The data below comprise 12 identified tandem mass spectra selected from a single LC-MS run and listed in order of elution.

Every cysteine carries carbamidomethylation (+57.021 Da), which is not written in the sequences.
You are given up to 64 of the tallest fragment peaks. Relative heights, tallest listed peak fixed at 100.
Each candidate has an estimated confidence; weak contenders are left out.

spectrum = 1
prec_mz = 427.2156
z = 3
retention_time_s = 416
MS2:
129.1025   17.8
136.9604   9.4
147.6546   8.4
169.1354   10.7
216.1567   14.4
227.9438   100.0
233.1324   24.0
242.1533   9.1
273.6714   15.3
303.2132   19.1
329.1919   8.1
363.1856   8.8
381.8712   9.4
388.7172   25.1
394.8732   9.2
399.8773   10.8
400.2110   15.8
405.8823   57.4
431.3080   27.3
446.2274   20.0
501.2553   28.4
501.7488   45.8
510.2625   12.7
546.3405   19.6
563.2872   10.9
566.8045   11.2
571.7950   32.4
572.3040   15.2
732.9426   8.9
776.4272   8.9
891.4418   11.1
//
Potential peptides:
* M[+15.9949]LQDTEDKRK (99%)
Modified residues: oxidation on M1; Elemental formula: C51H90N16O20S; Measured neutral mass: 1278.625 Da
Peak labels: 405.8823 is precursor-CH4SO+++; 501.7488 is y8-NH3++; 501.2553 is y8-H2O++; 431.3080 is y3; 388.7172 is y6++; 233.1324 is a2; 446.2274 is y7++; 546.3405 is y4; 303.2132 is y2; 129.1025 is y1-H2O; 273.6714 is y4++; 216.1567 is y3++; 510.2625 is y8++; 566.8045 is y9++; 891.4418 is y7; 776.4272 is y6; 329.1919 is y5-H2O++

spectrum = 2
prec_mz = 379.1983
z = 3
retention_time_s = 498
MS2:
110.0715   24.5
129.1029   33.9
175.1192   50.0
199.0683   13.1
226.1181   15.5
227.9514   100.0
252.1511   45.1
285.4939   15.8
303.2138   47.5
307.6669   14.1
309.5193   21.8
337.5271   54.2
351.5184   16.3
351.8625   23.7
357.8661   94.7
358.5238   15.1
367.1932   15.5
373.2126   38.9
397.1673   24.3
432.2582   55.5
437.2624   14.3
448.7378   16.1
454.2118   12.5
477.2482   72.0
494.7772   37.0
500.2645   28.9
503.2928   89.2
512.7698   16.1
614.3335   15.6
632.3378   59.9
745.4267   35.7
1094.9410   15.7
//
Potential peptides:
* M[+15.9949]DKLEAEKR (99%)
Modified residues: oxidation on M1; Elemental formula: C46H82N14O17S; Measured neutral mass: 1134.573 Da
Peak labels: 357.8661 is precursor-CH4SO+++; 503.2928 is y4; 632.3378 is y5; 432.2582 is y3; 175.1192 is y1; 303.2138 is y2; 252.1511 is y4++; 373.2126 is y6++; 494.7772 is y8++; 745.4267 is y6; 614.3335 is y5-H2O; 437.2624 is y7++; 307.6669 is y5-H2O++

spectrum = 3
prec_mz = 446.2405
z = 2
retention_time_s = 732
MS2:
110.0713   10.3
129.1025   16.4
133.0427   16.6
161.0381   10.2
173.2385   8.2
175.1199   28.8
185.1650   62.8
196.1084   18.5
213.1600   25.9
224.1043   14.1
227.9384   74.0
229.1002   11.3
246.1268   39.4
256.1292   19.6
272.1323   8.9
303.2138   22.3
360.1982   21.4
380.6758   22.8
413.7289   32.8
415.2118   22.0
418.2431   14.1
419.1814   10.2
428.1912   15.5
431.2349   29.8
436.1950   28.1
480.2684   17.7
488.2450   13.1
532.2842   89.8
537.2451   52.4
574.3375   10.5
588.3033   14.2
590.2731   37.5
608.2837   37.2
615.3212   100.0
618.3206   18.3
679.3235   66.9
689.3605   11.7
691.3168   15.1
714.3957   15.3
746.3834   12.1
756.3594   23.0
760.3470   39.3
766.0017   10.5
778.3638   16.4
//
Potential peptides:
* LVM[+15.9949]TAANR (99%)
Modified residues: oxidation on M3; Elemental formula: C36H66N12O12S; Measured neutral mass: 890.466 Da
Peak labels: 615.3212 is y6-CH4SO; 532.2842 is b5; 679.3235 is y6; 185.1650 is a2; 431.2349 is y4; 175.1199 is y1; 213.1600 is b2; 360.1982 is b3; 714.3957 is y7-CH4SO; 272.1323 is y2-NH3

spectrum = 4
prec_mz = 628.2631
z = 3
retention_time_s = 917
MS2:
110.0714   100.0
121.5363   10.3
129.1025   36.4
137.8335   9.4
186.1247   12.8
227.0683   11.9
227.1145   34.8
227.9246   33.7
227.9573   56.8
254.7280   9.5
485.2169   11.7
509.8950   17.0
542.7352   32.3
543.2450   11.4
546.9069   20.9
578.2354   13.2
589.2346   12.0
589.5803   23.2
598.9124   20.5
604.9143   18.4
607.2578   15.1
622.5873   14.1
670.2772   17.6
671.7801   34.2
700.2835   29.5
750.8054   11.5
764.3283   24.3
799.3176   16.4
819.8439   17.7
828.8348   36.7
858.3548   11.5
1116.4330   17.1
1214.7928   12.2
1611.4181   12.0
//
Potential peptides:
* [-17.0265]-QDEGKEEEREADQEHA (99%)
Modified residues: cyclisation to pyroglutamate on the N-terminus; Elemental formula: C74H111N23O35; Measured neutral mass: 1881.767 Da
Peak labels: 110.0714 is imm(H); 828.8348 is b14++; 227.1145 is y2; 671.7801 is y11++; 542.7352 is b9++; 700.2835 is b12++; 764.3283 is b13++; 819.8439 is b14-H2O++; 670.2772 is b6; 509.8950 is y13+++; 799.3176 is b7; 607.2578 is b10++; 622.5873 is precursor-NH3+++; 186.1247 is GK internal; 227.0683 is b2

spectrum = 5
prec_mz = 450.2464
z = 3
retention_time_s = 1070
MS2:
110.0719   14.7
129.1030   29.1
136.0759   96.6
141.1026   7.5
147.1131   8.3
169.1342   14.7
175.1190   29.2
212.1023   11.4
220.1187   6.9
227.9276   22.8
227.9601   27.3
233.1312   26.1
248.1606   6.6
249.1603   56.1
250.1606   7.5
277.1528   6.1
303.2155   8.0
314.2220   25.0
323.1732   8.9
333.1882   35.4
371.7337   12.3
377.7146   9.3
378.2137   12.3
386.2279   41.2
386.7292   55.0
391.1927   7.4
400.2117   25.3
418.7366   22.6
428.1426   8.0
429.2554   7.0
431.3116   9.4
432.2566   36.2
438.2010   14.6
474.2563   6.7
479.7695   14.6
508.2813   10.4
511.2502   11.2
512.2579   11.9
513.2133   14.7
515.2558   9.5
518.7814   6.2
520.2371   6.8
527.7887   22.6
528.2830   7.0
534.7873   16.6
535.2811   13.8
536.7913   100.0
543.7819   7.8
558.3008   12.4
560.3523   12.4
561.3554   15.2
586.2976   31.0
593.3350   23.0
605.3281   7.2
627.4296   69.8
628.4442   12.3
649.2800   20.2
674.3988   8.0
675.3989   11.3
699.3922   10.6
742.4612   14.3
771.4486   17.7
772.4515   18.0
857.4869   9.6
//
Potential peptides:
* YLGGTDDPVKKR (99%)
Modified residues: none; Elemental formula: C59H97N17O19; Measured neutral mass: 1347.717 Da
Peak labels: 536.7913 is y10++; 136.0759 is imm(Y); 627.4296 is y5; 249.1603 is a2; 175.1190 is y1; 314.2220 is y5++; 593.3350 is y11++; 527.7887 is y10-H2O++; 479.7695 is y8++; 742.4612 is y6; 371.7337 is y6++; 508.2813 is y9++; 857.4869 is y7; 515.2558 is b10-NH3++; 431.3116 is y3; 303.2155 is y2; 391.1927 is b4; 528.2830 is y10-NH3++; 277.1528 is b2
Probable co-eluting peptide: M[+15.9949]LQADPNKVSAR, 3+, precursor 449.24. Ions: 333.1882 is y3; 432.2566 is y4; 560.3523 is y5; 674.3988 is y6; 771.4486 is y7

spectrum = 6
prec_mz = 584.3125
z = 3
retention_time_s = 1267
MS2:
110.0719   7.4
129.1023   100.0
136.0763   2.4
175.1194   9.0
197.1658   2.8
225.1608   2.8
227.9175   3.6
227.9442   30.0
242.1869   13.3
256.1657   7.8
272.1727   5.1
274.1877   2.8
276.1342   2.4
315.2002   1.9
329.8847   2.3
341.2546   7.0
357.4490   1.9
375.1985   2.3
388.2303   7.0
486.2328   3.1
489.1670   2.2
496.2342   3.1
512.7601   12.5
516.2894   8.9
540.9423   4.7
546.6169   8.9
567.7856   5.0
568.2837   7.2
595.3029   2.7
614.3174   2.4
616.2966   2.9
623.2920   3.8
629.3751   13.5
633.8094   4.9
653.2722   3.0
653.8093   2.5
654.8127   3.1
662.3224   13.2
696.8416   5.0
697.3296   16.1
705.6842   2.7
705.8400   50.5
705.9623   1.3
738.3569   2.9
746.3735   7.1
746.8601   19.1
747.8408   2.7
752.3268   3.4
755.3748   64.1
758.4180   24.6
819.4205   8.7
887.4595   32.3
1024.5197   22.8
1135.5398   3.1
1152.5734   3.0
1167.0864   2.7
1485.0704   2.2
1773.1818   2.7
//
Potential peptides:
* LKVSGNQHEELQNVR (99%)
Modified residues: none; Elemental formula: C73H123N25O25; Measured neutral mass: 1749.916 Da
Peak labels: 755.3748 is y13++; 705.8400 is y12++; 887.4595 is y7; 758.4180 is y6; 1024.5197 is y8; 746.8601 is y13-NH3++; 697.3296 is y12-NH3++; 629.3751 is y5; 242.1869 is b2; 662.3224 is y11++; 512.7601 is y8++; 175.1194 is y1; 516.2894 is y4; 546.6169 is y14+++; 819.4205 is y14++; 110.0719 is imm(H); 568.2837 is y9-NH3++; 746.3735 is y13-H2O++; 341.2546 is b3; 388.2303 is y3; 696.8416 is y12-H2O++; 567.7856 is y9-H2O++; 633.8094 is y10++; 1135.5398 is y9-NH3; 1152.5734 is y9; 225.1608 is b2-NH3; 274.1877 is y2; 653.8093 is y11-NH3++; 315.2002 is KVS internal

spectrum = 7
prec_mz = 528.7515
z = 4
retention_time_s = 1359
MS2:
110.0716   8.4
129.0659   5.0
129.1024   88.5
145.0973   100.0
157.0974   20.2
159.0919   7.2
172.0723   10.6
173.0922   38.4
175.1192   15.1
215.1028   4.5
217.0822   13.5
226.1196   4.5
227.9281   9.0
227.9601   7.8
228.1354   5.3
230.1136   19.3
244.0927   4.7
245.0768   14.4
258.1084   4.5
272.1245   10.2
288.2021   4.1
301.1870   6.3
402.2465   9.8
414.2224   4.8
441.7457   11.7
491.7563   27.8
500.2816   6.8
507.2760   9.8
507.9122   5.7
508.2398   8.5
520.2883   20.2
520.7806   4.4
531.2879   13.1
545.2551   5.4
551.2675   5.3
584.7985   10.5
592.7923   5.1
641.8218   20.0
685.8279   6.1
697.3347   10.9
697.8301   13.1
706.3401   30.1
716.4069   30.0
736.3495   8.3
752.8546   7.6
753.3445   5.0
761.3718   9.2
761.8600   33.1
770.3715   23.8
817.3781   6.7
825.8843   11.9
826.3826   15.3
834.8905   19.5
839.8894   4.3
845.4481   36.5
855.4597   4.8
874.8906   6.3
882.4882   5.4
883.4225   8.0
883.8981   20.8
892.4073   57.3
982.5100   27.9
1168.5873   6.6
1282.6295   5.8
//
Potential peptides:
* TAGVDEQENWHEGKENIR (99%)
Modified residues: none; Elemental formula: C88H134N28O33; Measured neutral mass: 2110.977 Da
Peak labels: 145.0973 is a2; 129.1024 is GV-CO internal; 892.4073 is y14++; 173.0922 is b2; 845.4481 is y7; 761.8600 is y12-NH3++; 706.3401 is y11++; 716.4069 is y6; 982.5100 is y8; 491.7563 is y8++; 770.3715 is y12++; 883.8981 is y14-NH3++; 157.0974 is GV internal; 641.8218 is y10++; 834.8905 is y13++; 230.1136 is b3; 826.3826 is y13-NH3++; 175.1192 is y1; 245.0768 is DE internal; 217.0822 is DE-CO internal; 531.2879 is y4; 697.8301 is y11-NH3++; 825.8843 is y13-H2O++; 697.3347 is y11-H2O++; 584.7985 is y9++; 272.1245 is GVD internal; 402.2465 is y3; 761.3718 is y12-H2O++; 110.0716 is imm(H); 159.0919 is imm(W); 1168.5873 is y9; 1282.6295 is y10; 228.1354 is NI internal; 129.0659 is AG internal; 414.2224 is y7-H2O++; 244.0927 is EN internal; 215.1028 is VD internal; 258.1084 is EQ internal; 288.2021 is y2

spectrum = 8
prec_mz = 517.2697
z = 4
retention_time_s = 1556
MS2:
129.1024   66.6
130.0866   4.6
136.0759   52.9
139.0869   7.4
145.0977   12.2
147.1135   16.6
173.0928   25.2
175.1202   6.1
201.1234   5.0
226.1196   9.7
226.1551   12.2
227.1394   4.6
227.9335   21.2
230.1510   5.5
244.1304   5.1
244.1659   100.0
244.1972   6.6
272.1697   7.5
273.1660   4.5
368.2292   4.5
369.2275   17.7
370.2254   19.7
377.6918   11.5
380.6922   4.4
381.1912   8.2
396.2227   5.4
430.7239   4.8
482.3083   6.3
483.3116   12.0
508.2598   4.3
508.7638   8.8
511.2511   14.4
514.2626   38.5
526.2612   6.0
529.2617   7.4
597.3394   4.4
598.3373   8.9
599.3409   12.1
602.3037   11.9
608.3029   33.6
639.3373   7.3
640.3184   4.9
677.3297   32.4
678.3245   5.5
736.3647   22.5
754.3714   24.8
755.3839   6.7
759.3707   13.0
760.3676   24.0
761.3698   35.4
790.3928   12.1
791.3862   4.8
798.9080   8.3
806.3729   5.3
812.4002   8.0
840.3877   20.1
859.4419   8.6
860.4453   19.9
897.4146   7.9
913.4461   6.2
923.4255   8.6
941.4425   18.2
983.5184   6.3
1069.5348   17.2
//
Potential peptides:
* ERLDYYTKPQGLDKDPK (99%)
Modified residues: none; Elemental formula: C92H144N24O30; Taxon: Heterocephalus glaber; Measured neutral mass: 2065.050 Da
Peak labels: 244.1659 is y2; 129.1024 is y1-H2O; 136.0759 is imm(Y); 514.2626 is b4; 608.3029 is b15+++; 677.3297 is b5; 840.3877 is b6; 941.4425 is b7; 1069.5348 is b8; 147.1135 is y1; 511.2511 is PQGLD internal; 226.1551 is y2-H2O; 790.3928 is b13++; 602.3037 is y5; 226.1196 is PQ internal; 923.4255 is b7-H2O; 812.4002 is a6; 755.3839 is y7-NH3; 913.4461 is a7; 526.2612 is b8-H2O++; 230.1510 is TK internal; 396.2227 is PQGL internal; 244.1304 is DK internal; 130.0866 is y1-NH3; 227.1394 is y2-NH3

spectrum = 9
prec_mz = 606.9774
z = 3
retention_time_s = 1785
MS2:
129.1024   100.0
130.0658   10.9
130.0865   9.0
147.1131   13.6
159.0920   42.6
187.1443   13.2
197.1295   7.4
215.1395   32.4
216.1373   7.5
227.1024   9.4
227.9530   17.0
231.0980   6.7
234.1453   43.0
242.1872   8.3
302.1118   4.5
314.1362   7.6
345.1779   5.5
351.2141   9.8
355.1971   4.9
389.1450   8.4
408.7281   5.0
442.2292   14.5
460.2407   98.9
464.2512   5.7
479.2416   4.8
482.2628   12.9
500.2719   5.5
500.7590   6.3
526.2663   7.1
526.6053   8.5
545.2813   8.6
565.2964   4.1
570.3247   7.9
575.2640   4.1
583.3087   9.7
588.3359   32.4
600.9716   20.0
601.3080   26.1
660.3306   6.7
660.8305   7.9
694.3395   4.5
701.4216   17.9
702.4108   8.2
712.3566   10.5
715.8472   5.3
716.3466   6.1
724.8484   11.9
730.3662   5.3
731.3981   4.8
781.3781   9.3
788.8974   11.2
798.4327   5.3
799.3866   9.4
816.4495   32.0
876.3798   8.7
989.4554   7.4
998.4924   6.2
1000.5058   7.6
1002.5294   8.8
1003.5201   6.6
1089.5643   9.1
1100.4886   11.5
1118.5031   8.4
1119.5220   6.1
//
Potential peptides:
* ELKETESWDIKPESK (99%)
Modified residues: none; Elemental formula: C80H127N19O29; Taxon: Heterocephalus glaber; Measured neutral mass: 1817.910 Da
Peak labels: 129.1024 is y1-H2O; 460.2407 is y4; 234.1453 is y2; 159.0920 is imm(W); 588.3359 is y5; 215.1395 is a2; 816.4495 is y7; 601.3080 is precursor-H2O+++ isotope; 600.9716 is precursor-H2O+++; 701.4216 is y6; 442.2292 is y4-H2O; 147.1131 is y1; 482.2628 is b4-H2O; 724.8484 is y12++; 1100.4886 is b9-H2O; 788.8974 is y13++; 712.3566 is b6-H2O; 351.2141 is y6++; 583.3087 is b5-H2O; 227.1024 is PE internal; 799.3866 is b7-H2O; 1089.5643 is y9; 130.0865 is y1-NH3; 1002.5294 is y8; 545.2813 is y9++; 526.6053 is y13+++ isotope; 1118.5031 is b9; 389.1450 is SWD internal; 242.1872 is LK internal; 660.8305 is y11++ isotope; 570.3247 is y5-H2O; 314.1362 is PES internal; 216.1373 is y2-H2O; 526.2663 is y13+++; 660.3306 is y11++; 231.0980 is ET internal; 716.3466 is y12-H2O++ isotope; 345.1779 is y3-H2O; 500.2719 is b4; 798.4327 is y7-H2O; 715.8472 is y12-H2O++; 730.3662 is b6; 408.7281 is y7++; 355.1971 is KPE internal; 302.1118 is WD internal

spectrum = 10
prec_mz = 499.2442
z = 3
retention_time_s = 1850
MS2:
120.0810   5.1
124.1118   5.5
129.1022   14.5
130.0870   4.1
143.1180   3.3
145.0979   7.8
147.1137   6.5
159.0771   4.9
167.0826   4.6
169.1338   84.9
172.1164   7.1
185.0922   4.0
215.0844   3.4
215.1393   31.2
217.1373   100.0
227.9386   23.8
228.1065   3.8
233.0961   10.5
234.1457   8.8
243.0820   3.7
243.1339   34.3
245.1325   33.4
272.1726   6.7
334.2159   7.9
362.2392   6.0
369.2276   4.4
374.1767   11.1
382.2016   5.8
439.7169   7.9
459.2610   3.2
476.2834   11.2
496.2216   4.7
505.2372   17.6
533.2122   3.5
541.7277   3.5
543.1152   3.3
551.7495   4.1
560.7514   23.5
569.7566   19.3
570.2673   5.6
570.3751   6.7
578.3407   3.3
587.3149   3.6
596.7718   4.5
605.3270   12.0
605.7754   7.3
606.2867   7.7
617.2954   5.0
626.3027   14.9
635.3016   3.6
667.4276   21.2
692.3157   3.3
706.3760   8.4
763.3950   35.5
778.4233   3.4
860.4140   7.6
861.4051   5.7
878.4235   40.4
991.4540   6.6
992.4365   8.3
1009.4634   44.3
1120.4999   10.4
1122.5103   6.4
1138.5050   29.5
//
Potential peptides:
* LMIEMDGTENKSK (99%)
Modified residues: none; Elemental formula: C61H106N16O23S2; Measured neutral mass: 1494.711 Da
Peak labels: 217.1373 is a2; 1009.4634 is y9; 878.4235 is y8; 763.3950 is y7; 243.1339 is IE internal; 245.1325 is b2; 215.1393 is IE-CO internal; 1138.5050 is y10; 560.7514 is y10-H2O++; 569.7566 is y10++; 505.2372 is y9++; 626.3027 is y11++; 129.1022 is y1-H2O; 605.3270 is y5; 476.2834 is y4; 374.1767 is MIE internal; 1120.4999 is y10-H2O; 234.1457 is y2; 706.3760 is y6; 992.4365 is y9-NH3; 439.7169 is y8++; 860.4140 is y8-H2O; 991.4540 is y9-H2O; 147.1137 is y1; 362.2392 is y3; 382.2016 is y7++; 861.4051 is y8-NH3; 617.2954 is y11-H2O++; 159.0771 is GT internal; 130.0870 is y1-NH3; 587.3149 is y5-H2O; 459.2610 is y4-NH3

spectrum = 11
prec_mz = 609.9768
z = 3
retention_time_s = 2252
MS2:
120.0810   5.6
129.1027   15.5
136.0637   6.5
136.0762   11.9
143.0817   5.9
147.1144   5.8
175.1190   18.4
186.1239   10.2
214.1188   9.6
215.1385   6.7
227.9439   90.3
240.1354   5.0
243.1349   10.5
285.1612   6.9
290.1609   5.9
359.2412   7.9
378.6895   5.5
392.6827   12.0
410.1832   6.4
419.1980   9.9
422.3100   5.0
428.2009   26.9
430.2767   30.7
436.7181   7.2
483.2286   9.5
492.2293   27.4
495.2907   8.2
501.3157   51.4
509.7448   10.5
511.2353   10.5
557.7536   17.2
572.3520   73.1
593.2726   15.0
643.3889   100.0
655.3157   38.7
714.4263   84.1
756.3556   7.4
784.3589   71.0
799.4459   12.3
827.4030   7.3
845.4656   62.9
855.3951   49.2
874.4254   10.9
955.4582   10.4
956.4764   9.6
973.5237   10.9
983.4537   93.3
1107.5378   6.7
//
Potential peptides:
* RQGPTDEAQMAAAAALAR (99%)
Modified residues: none; Elemental formula: C74H126N26O26S; Measured neutral mass: 1826.909 Da
Peak labels: 643.3889 is y7; 983.4537 is b9; 714.4263 is y8; 572.3520 is y6; 784.3589 is b7; 845.4656 is y9; 501.3157 is y5; 855.3951 is b8; 655.3157 is b6; 430.2767 is y4; 492.2293 is b9++; 428.2009 is b8++; 175.1190 is y1; 557.7536 is b10++; 593.2726 is b11++; 392.6827 is b7++; 973.5237 is y10; 955.4582 is a9; 419.1980 is b8-H2O++; 214.1188 is AAA internal; 483.2286 is b9-H2O++; 359.2412 is y3; 827.4030 is b17++; 143.0817 is AA internal

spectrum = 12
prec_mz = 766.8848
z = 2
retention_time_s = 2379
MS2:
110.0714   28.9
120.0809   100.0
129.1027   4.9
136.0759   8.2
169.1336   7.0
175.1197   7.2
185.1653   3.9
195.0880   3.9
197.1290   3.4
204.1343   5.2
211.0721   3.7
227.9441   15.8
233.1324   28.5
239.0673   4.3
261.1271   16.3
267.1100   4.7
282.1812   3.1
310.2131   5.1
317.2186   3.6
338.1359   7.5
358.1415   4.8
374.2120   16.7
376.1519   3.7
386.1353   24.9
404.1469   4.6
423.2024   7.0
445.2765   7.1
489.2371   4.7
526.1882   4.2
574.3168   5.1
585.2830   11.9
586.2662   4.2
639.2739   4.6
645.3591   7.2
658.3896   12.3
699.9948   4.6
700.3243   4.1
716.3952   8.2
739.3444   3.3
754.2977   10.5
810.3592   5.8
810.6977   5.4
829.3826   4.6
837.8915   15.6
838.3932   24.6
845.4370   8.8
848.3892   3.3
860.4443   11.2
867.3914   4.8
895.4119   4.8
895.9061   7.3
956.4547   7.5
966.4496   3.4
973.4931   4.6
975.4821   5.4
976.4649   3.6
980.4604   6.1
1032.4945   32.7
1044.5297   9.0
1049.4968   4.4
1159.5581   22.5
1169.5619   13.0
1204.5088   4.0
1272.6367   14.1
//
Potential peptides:
* M[+15.9949]LIDAQEAAEQLGK (99%)
Modified residues: oxidation on M1; Elemental formula: C64H109N17O24S; Measured neutral mass: 1531.755 Da
Peak labels: 233.1324 is a2; 1159.5581 is y11; 374.2120 is b3; 261.1271 is b2; 1272.6367 is y12; 1044.5297 is y10; 845.4370 is y8; 716.3952 is y7; 645.3591 is y6; 445.2765 is y4; 204.1343 is y2; 574.3168 is y5; 310.2131 is b3-CH4SO; 129.1027 is y1-H2O; 489.2371 is b4; 973.4931 is y9; 317.2186 is y3; 197.1290 is b2-CH4SO

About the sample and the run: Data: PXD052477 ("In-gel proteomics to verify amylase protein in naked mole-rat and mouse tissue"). Species listed for the study: Mus musculus and Heterocephalus glaber. Sample details: extract: in-gel tryptic digest. The proteins had been digested by trypsin. Instrument and fragmentation method: Orbitrap Exploris 480, HCD.